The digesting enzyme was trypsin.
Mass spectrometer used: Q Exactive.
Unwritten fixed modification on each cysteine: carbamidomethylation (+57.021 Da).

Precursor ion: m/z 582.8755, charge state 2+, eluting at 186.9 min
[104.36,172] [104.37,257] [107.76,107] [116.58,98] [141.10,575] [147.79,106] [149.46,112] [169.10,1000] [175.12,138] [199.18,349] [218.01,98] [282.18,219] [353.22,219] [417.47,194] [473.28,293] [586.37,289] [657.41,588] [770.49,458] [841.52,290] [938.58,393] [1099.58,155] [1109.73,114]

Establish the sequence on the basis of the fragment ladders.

The neutral mass is 1163.736 Da for the 2+ precursor at m/z 582.8755.

y ladder, read from the C-terminal end, beginning with water plus a proton (19.018):
y1 175.12: +156.10 = R
y? 473.28: +298.16 = an unread stretch
y? 586.37: +113.09 = L/I
y? 657.41: +71.04 = A
y? 770.49: +113.08 = L/I
y? 841.52: +71.03 = A
y? 938.58: +97.06 = P
MH+ - last y ion: 226.16 = a gap consistent with L/I + L/I

Sequence with mass gaps: [226.16]PALAL[298.16]R. L stands for leucine or isoleucine, which have the same mass.

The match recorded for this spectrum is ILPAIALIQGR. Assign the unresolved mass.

226.16 Da is IL, whose residues add up to 226.168.
298.16 Da is IQG, whose residues add up to 298.164.
Total: 1163.739 Da calculated, 1163.736 Da from the precursor.

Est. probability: 0.99
Fragment matches: 141.10 int(PA-CO); 169.10 int(PA); 175.12 y1; 199.18 a2; 282.18 int(LPA); 353.22 int(PAIA); 473.28 y4; 586.37 y5; 657.41 y6; 770.49 y7; 841.52 y8; 938.58 y9